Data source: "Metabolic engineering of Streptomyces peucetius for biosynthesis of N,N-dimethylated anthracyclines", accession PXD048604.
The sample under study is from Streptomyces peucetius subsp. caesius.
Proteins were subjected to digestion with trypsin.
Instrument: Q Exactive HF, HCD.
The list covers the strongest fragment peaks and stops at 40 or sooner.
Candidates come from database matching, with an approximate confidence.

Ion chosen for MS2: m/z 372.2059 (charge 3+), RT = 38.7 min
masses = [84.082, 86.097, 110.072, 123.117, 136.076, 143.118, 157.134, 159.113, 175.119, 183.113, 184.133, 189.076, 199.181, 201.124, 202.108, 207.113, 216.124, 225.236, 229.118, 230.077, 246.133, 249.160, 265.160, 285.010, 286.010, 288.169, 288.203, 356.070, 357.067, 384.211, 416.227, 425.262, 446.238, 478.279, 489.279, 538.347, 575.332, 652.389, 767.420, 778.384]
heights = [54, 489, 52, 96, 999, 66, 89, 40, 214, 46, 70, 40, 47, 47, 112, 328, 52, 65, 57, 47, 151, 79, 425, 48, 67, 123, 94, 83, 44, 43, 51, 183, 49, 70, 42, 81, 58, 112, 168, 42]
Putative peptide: AYLDNLHIR 0.99
Elemental formula: C50H79N15O14
Calculated monoisotopic mass: 1113.5931 Da
Precursor error: +2.5 ppm
Neutral mass: 1113.596 Da
Fragment assignments: y1+ at 175.119; y2+ at 288.203; y3+ at 425.262; y4+ at 538.347; y5+ at 652.389; y6+ at 767.420; y6++ at 384.211; a2+ at 207.113; internal-LD-CO at 201.124; internal-LD at 229.118; internal-DN at 230.077; internal-NLHI at 478.279; imm. L/I at 86.097; imm. H at 110.072; imm. Y at 136.076